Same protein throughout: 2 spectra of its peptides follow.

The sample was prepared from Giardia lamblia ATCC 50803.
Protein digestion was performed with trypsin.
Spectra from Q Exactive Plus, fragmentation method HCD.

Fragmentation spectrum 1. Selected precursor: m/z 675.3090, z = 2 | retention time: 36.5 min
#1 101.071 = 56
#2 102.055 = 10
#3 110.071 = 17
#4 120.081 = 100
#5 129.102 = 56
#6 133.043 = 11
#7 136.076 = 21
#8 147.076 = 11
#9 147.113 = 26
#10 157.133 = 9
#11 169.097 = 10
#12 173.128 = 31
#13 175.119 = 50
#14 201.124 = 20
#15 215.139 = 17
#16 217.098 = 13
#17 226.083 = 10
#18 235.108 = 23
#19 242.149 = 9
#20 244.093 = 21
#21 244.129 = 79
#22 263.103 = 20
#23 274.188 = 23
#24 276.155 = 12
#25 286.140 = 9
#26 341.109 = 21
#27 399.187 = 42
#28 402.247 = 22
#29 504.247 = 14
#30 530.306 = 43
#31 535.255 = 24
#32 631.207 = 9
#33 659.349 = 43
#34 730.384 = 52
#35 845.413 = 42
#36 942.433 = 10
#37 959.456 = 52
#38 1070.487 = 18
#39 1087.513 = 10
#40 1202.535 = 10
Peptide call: FDQNDAEQQVR
Conf.: 99%
Other possibilities: n/a
Fragment assignments:
| m/z | ion |
|---|---|
| 120.081 | Imm-F |
| 101.071 | Imm-Q |
| 730.384 | y6 |
| 959.456 | y8 |
| 175.119 | y1 |
| 530.306 | y4 |
| 659.349 | y5 |
| 845.413 | y7 |
| 535.255 | y9-H2O^2 |
| 235.108 | a2 |
| 274.188 | y2 |
| 402.247 | y3 |
| 244.093 | int. DQ |
| 263.103 | b2 |
| 1070.487 | y9-NH3 |
| 102.055 | Imm-E |
| 1087.513 | y9 |
| 1202.535 | y10 |
| 942.433 | y8-NH3 |

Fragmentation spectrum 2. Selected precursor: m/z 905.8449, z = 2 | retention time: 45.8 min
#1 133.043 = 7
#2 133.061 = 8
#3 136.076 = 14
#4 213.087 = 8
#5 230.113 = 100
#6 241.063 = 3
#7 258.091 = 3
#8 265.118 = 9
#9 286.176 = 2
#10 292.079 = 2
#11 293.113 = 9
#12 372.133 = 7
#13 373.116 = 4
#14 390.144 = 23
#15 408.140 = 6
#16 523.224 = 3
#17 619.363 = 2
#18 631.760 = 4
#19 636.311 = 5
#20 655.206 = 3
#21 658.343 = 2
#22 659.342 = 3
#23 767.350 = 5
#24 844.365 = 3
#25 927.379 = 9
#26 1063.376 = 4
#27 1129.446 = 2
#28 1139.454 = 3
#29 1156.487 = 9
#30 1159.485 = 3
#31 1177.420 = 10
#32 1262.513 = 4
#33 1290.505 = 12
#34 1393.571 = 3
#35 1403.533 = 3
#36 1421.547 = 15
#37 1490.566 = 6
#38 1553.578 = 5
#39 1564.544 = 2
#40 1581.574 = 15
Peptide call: YEDSC[Carbamidomethyl]PSSHNIMC[Carbamidomethyl]PN
Conf.: 99%
Other possibilities: n/a
Fragment assignments:
| m/z | ion |
|---|---|
| 230.113 | y2 |
| 390.144 | y3 |
| 1421.547 | b12 |
| 1581.574 | b13 |
| 136.076 | Imm-Y |
| 1290.505 | b11 |
| 1177.420 | b10 |
| 265.118 | a2 |
| 293.113 | b2 |
| 1156.487 | y10 |
| 213.087 | y2-NH3 |
| 133.061 | y1 |
| 133.043 | Imm-C(cam) |
| 372.133 | y3-H2O |
| 408.140 | b3 |
| 636.311 | int. PSSHNI |
| 1553.578 | a13 |
| 373.116 | y3-NH3 |
| 1063.376 | b9 |
| 1262.513 | a11 |
| 1139.454 | y10-NH3 |
| 523.224 | int. PSSHN |
| 258.091 | int. C[Carbamidomethyl]P |
| 655.206 | b5 |
| 1564.544 | b13-NH3 |
| 292.079 | int. MC[Carbamidomethyl] |

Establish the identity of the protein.
Eukaryotic translation initiation factor 5A (GL50803_0014614, A8BZ89, Giardia intestinalis).

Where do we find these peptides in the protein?
YEDSCPSSHNIMCPN (61-75), FDQNDAEQQVR (94-104).

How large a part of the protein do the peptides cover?
Of 149 residues, they cover 26 (17%).